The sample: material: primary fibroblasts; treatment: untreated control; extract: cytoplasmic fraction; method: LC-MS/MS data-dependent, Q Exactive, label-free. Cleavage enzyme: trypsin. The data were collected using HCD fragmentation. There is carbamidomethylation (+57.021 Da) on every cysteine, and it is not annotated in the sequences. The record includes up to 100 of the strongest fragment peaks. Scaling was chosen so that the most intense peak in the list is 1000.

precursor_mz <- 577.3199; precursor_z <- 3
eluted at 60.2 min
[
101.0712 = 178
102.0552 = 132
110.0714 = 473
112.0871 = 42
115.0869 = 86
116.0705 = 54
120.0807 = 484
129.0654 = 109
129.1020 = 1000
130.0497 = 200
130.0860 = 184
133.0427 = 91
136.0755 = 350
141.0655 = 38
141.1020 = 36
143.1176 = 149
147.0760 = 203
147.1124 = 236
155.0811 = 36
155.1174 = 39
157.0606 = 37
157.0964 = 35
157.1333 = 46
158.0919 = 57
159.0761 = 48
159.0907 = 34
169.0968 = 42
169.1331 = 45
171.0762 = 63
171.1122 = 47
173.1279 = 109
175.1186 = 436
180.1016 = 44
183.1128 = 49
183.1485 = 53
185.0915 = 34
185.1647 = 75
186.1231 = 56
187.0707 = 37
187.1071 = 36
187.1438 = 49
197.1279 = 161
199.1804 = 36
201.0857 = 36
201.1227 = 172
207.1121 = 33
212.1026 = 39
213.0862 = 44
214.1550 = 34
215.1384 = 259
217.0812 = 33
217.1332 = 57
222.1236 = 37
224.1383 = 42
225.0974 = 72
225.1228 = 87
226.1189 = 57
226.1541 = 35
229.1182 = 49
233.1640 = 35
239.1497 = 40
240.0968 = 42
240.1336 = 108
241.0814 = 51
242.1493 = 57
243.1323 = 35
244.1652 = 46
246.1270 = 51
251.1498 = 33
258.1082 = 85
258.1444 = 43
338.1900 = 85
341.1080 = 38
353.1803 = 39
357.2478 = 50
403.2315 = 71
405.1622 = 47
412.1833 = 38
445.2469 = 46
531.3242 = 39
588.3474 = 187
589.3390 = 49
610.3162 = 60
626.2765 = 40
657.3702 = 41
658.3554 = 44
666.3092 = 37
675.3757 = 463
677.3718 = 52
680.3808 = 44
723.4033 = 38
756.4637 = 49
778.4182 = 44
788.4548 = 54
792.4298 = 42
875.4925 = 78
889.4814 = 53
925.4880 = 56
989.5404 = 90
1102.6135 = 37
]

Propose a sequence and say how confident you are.
ELQKEINSLSGKLDR, probability 99%

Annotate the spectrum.
175.12 y1; 403.23 y3; 531.32 y4; 588.35 y5; 675.38 y6; 338.19 y6²⁺; 788.45 y7; 875.49 y8; 989.54 y9; 1102.61 y10; 680.38 y12²⁺; 243.13 b2; 778.42 b14²⁺; 158.09 y1-NH3; 657.37 y6-H2O; 658.36 y6-NH3; 792.43 y14-NH3²⁺; 225.12 b2-H2O; 353.18 b3-H2O; 610.32 b5-H2O; 723.40 b6-H2O; 102.06 a1; 215.14 a2; 240.13 int LSG-H2O; 258.14 int LSG; 101.07 Imm-Q; 112.09 Imm-R-NH3

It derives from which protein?
Coiled-coil domain-containing protein 22 (CCDC22, O60826), residues 520 to 534.